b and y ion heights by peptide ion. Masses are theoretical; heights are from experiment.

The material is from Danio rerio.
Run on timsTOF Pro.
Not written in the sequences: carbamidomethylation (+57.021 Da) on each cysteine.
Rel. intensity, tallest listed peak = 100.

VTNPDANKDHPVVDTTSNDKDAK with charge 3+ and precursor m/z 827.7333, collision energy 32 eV
#1 218.150 = 82 y2+
#2 315.166 = 55 b3+
#3 412.219 = 35 b4+
#4 546.757 = 97 b10++
#5 644.818 = 69 b12++
#6 690.342 = 71 y6+
#7 695.346 = 53 y13++
#8 751.865 = 89 b14++
#9 821.389 = 15 y15++
#10 878.421 = 16 y8+
#11 979.469 = 15 y9+
#12 1084.017 = 100 y20++
#13 1092.507 = 35 b10+

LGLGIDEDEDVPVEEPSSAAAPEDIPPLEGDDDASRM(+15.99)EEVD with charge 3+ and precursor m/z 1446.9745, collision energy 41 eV
#1 638.234 = 52 y5+
#2 895.873 = 80 y16++
#3 1057.468 = 41 b10+
#4 1122.976 = 100 y20++
#5 1156.537 = 54 b11+
#6 1158.495 = 39 y21++
#7 1352.658 = 18 b13+
#8 1481.701 = 16 b14+
#9 1592.193 = 48 y30++
#10 1641.728 = 46 y31++

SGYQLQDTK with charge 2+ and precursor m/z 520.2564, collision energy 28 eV
#1 248.160 = 59 y2+
#2 308.124 = 19 b3+
#3 363.187 = 4 y3+
#4 436.183 = 33 b4+
#5 491.246 = 17 y4+
#6 549.267 = 25 b5+
#7 604.330 = 100 y5+
#8 677.325 = 28 b6+
#9 732.389 = 59 y6+
#10 792.352 = 9 b7+
#11 895.452 = 34 y7+
#12 952.473 = 16 y8+

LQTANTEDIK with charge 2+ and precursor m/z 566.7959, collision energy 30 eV
#1 242.150 = 63 b2+
#2 260.197 = 56 y2+
#3 343.198 = 100 b3+
#4 375.224 = 41 y3+
#5 504.266 = 37 y4+
#6 605.314 = 32 y5+
#7 629.325 = 52 b6+
#8 719.357 = 62 y6+
#9 790.394 = 68 y7+
#10 873.395 = 13 b8+
#11 891.442 = 25 y8+
#12 986.479 = 43 b9+
#13 1019.500 = 22 y9+